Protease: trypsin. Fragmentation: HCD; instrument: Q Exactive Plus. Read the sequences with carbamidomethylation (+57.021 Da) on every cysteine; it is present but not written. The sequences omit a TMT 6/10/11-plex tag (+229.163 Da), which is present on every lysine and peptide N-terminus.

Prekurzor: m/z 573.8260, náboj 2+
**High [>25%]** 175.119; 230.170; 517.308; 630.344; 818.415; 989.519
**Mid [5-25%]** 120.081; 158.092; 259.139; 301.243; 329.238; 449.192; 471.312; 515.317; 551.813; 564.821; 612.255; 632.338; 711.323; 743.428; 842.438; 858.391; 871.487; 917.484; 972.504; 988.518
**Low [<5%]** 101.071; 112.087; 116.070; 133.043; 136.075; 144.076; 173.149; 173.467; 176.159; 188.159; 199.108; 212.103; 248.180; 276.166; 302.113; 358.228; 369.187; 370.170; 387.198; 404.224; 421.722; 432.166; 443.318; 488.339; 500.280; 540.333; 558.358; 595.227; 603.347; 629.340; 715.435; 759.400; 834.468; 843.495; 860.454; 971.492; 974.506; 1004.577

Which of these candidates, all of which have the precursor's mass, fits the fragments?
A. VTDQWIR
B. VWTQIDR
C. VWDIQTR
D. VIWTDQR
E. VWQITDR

The answer is C. Matching b and y ions: 3 for A, 5 for B, 11 for C, 3 for D and 5 for E.

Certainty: 0.99
Peak annotations:
101.071	imm(Q)
112.087	imm(R-NH3)
158.092	y1-NH3
175.119	y1
230.170	cleaved tag
259.139	y2-NH3
276.166	y2
301.243	a1
302.113	int(WD)
329.238	b1
387.198	y3-NH3
404.224	y3
500.280	y4-NH3
515.317	b2
517.308	y4
564.821	prec-H2O++
630.344	b3
632.338	y5
715.435	a4
743.428	b4
818.415	y6
843.495	a5
871.487	b5